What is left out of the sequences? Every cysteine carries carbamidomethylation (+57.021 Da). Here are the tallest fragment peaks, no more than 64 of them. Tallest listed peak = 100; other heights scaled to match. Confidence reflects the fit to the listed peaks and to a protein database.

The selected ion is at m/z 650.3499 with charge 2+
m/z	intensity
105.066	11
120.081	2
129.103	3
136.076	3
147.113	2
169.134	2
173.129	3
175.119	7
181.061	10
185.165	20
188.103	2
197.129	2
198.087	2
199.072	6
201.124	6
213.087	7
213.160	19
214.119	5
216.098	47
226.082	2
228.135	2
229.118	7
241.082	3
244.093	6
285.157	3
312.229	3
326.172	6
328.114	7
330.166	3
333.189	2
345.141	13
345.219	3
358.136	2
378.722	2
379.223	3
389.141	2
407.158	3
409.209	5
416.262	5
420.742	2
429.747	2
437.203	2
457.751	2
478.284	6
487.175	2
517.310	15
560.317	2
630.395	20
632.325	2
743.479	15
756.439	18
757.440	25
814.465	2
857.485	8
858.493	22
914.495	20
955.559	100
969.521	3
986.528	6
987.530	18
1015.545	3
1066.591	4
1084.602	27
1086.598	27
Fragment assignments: 955.559 y9 | 216.098 b2 | 1084.602 y10 | 630.395 y6 | 743.479 y7 | 517.310 y5 | 345.141 b3 | 229.118 internal DI | 175.119 y1 | 328.114 b3-NH3 | 213.087 internal PD | 201.124 internal DI-CO | 199.072 b2-NH3 | 478.284 y9^2 | 326.172 internal PDI | 416.262 y4 | 1066.591 y10-H2O | 188.103 a2 | 198.087 b2-H2O
Ranked matches:
1. SQEPDILTAAVR | 0.99
Calculated monoisotopic mass: 1298.6830 Da; Precursor mass error: +1.7 ppm; Bond coverage: 7 of 11; Protein: Flagellar biosynthesis protein FlhA (flhA, Q9KQD1); Protein positions: 570-581; Stretches of unproven order: S1-Q2, P4-D5, A9-V11
Probably mixed in: LVVETPVNLSAR [z=2] - 213.160 b2 | 312.229 b3 | 333.189 y3 | 560.317 y5 | 756.439 y7 | 857.485 y8 | 986.528 y9

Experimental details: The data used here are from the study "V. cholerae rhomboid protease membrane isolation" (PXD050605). The specimen is from Vibrio cholerae O1 biovar El Tor str. N16961. Membrane fractions of Vibrio cholerae wild type, a glpG deletion mutant and an rssP insertion mutant were compared by label-free proteomics. The aim was to find proteins that need the rhomboid proteases GlpG or RssP for membrane localization. Sample conditions: strain: N16961; material: membrane fraction; fraction: gel band 10. The proteins were cleaved with trypsin. MS used: Orbitrap Fusion Lumos.